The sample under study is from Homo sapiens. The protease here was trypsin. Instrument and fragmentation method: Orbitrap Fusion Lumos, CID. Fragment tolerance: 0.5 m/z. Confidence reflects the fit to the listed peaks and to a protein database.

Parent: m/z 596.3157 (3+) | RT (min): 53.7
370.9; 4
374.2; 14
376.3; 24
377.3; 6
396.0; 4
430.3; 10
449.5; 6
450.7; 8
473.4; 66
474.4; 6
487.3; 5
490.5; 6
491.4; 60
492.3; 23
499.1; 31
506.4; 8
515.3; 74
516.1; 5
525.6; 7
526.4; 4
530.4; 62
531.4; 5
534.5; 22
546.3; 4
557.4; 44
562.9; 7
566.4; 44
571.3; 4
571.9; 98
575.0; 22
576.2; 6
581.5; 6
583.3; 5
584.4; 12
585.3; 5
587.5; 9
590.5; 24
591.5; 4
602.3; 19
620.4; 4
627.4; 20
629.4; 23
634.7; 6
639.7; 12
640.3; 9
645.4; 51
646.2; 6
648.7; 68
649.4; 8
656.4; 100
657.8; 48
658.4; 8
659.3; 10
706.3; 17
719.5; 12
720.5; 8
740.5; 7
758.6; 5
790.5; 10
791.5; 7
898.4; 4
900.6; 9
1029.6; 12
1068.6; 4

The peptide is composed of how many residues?
The peptide has 12 residues.

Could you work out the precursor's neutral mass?
1785.925 Da, found by subtracting 1.00728 from the m/z and multiplying the difference by 3.

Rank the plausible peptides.
[+229.1629]-EAPEPM[+15.9949]ELDGPK[+229.1629]
Estimated probability: 99%

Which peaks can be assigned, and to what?
376.3	y1
473.4	y2
530.4	y3
645.4	y4
758.6	y5
566.4	y8++
430.3	b2
656.4	b4
900.6	b6
450.7	b6++
1029.6	b7
515.3	b7++
571.9	b8++
629.4	b9++
657.8	b10++
627.4	y4-H2O
740.5	y5-H2O
506.4	b7-H2O++
562.9	b8-H2O++
620.4	b9-H2O++
590.5	prec-H2O+++
377.3	y1 13C
474.4	y2 13C
531.4	y3 13C
646.2	y4 13C

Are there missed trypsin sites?
No, none.